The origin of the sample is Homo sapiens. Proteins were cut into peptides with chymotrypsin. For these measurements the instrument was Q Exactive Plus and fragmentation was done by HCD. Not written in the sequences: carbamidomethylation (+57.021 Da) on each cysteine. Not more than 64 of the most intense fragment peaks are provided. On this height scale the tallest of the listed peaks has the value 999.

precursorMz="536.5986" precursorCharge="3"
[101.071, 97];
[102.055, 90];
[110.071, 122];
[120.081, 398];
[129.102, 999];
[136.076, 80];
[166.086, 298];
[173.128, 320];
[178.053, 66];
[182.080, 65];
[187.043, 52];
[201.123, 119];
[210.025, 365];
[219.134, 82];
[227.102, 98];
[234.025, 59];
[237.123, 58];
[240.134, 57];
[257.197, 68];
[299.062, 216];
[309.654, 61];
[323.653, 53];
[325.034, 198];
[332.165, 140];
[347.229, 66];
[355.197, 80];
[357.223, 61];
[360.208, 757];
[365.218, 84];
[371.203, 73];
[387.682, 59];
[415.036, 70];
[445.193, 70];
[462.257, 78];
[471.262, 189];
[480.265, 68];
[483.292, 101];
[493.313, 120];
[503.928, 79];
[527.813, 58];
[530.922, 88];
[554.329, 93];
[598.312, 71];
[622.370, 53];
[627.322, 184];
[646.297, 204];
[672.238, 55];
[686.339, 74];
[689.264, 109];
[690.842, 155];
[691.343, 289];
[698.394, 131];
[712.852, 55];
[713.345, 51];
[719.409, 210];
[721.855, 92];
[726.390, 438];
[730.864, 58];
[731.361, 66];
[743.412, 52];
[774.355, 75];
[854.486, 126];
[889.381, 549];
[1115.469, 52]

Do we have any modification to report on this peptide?
None to report.

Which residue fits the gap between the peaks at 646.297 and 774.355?
They sit 128.058 apart, and that matches glutamine (Q) (residue mass 128.059).

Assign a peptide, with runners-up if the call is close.
SLRCEQDPEKKAF (99%)

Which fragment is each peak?
101.071 [Imm-Q] | 102.055 [Imm-E] | 120.081 [Imm-F] | 166.086 [y1+] | 173.128 [a2+] | 201.123 [b2+] | 227.102 [internal PE] | 237.123 [y2+] | 257.197 [internal KK] | 323.653 [b5++] | 355.197 [internal PEK] | 357.223 [b3+] | 360.208 [y6++] | 365.218 [y3+] | 387.682 [b6++] | 445.193 [b7++] | 483.292 [internal PEKK] | 493.313 [y4+] | 530.922 [precursor-NH3+++] | 554.329 [internal PEKKA] | 646.297 [b5+] | 686.339 [b11++] | 712.852 [b12-H2O++] | 713.345 [b12-NH3++] | 719.409 [y6+] | 721.855 [b12++] | 774.355 [b6+] | 889.381 [b7+] | 1115.469 [b9+]

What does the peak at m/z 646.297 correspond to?
Peak at m/z 646.297, assigned b5+: the first 5 residues (SLRCE), charge 1+.

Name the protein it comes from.
Exocyst complex component 8 (EXOC8, Q8IYI6), residues 661 to 673.